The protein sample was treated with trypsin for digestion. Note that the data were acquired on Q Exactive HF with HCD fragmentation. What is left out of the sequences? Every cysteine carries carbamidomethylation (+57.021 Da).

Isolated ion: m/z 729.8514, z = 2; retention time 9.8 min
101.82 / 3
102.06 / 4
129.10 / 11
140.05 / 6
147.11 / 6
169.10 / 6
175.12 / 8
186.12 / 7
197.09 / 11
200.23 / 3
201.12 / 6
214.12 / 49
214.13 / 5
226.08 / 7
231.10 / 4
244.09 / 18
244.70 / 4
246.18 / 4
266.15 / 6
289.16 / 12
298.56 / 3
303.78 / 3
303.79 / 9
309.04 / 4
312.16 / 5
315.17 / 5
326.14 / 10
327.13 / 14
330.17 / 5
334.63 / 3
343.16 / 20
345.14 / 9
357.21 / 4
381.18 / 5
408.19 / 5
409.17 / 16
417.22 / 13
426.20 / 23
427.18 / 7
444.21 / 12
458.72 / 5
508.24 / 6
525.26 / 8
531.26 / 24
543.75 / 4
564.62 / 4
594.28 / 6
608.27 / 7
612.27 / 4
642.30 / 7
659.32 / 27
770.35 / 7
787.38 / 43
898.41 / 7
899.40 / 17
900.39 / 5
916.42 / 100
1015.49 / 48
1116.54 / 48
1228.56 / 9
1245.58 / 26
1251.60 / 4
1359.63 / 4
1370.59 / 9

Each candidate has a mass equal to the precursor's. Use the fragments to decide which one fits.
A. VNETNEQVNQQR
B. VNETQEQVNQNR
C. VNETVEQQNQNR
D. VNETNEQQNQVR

C.

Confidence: 99%
Matched peaks: 175.12 y1 | 289.16 y2 | 417.22 y3 | 531.26 y4 | 659.32 y5 | 787.38 y6 | 916.42 y7 | 458.72 y7 2+ | 1015.49 y8 | 1116.54 y9 | 1245.58 y10 | 1359.63 y11 | 214.12 b2 | 343.16 b3 | 444.21 b4 | 642.30 y5-NH3 | 770.35 y6-NH3 | 898.41 y7-H2O | 899.40 y7-NH3 | 1228.56 y10-NH3 | 197.09 b2-NH3 | 326.14 b3-NH3 | 426.20 b4-H2O | 427.18 b4-NH3 | 525.26 b5-H2O | 186.12 a2 | 315.17 a3 | 201.12 internal TV | 226.08 internal NE-H2O | 231.10 internal ET | 244.09 internal NE | 312.16 internal ETV-H2O | 327.13 internal NET-H2O | 330.17 internal ETV | 345.14 internal NET | 102.06 imm(E)